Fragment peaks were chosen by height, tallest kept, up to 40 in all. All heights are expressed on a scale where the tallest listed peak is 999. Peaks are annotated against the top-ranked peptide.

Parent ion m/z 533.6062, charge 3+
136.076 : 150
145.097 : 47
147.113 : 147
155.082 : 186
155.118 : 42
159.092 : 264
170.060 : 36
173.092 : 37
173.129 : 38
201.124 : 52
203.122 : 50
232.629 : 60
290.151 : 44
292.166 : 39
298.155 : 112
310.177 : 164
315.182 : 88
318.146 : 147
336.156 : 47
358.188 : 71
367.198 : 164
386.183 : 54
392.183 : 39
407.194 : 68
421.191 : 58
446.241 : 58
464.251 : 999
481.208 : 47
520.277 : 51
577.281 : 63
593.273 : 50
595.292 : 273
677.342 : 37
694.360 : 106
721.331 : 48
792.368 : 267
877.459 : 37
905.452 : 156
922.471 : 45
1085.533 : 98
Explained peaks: {"immonium Y": 136.08, "y(1)": 147.11, "int. PG": 155.08, "immonium W": 159.09, "y(4)^2": 232.63, "y(2)-H2O": 292.17, "y(2)": 310.18, "int. WK": 315.18, "int. PGY": 318.15, "a(4)": 358.19, "y(3)": 367.20, "b(4)": 386.18, "int. YDI": 392.18, "int. KYD": 407.19, "y(4)-H2O": 446.24, "y(4)": 464.25, "int. KYDI": 520.28, "int. WKYD": 593.27, "y(5)": 595.29, "b(6)": 677.34, "y(6)": 694.36, "b(7)": 792.37, "a(8)": 877.46, "b(8)": 905.45, "y(8)": 922.47, "y(9)": 1085.53}
Interpretation: AGAWKYDIVMPGYK
Assignment confidence: high
Calculated monoisotopic mass: 1597.7963 Da
Error: +0.3 ppm
Explained intensity: 84%
Taxon: Fusobacterium nucleatum
Observed mass: 1597.797 Da
Order not fixed by the main ion series: A1-W4

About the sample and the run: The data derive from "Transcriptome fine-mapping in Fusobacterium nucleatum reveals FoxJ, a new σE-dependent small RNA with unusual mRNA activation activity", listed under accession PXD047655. The sample originates from Fusobacterium nucleatum subsp. nucleatum ATCC 23726. The sample: strain: ATCC 23726; material: cells; genome: NZ_CP028109.1. Enzymatic digestion was performed using trypsin. Run on Orbitrap Fusion, fragmented with HCD.